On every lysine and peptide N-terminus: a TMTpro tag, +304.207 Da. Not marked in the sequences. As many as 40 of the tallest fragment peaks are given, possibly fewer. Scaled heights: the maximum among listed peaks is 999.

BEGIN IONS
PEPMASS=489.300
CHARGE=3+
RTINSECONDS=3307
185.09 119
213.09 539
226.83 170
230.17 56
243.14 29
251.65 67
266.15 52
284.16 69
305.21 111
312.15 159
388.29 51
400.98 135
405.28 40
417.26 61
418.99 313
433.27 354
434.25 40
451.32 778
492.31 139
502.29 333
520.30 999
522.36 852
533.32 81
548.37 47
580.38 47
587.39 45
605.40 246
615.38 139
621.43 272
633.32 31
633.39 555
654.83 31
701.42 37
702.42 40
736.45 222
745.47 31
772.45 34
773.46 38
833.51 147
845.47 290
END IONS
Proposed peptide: QSLPDVAK [very strong, 99%]
Calculated mass: 1464.8797 Da | Share of listed intensity explained: 81% | Bond coverage: 7 of 7 | Protein match: GTP cyclohydrolase FolE2 (folE2, Q6MKE9) | Protein's organism: Bdellovibrio bacteriovorus | Measured neutral mass: 1464.878 Da | Residues the ladder does not order: none
Explained peaks:
  185.09 int(PD-CO)
  213.09 int(PD)
  305.21 intact tag
  312.15 int(PDV)
  405.28 a1
  417.26 y5++
  433.27 b1
  451.32 y1
  492.31 a2
  502.29 b2-H2O
  520.30 b2
  522.36 y2
  605.40 a3
  615.38 b3-H2O
  621.43 y3
  633.39 b3
  736.45 y4
  833.51 y5
  845.47 b5

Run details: Species of origin: Bdellovibrio bacteriovorus HD100. Experimental condition: strain: HD100 and K-12 MG1655; material: cell pellet; genotype: wild type; medium: Ca/HEPES buffer. For digestion, trypsin was used. The instrument in this experiment was Orbitrap Fusion Lumos.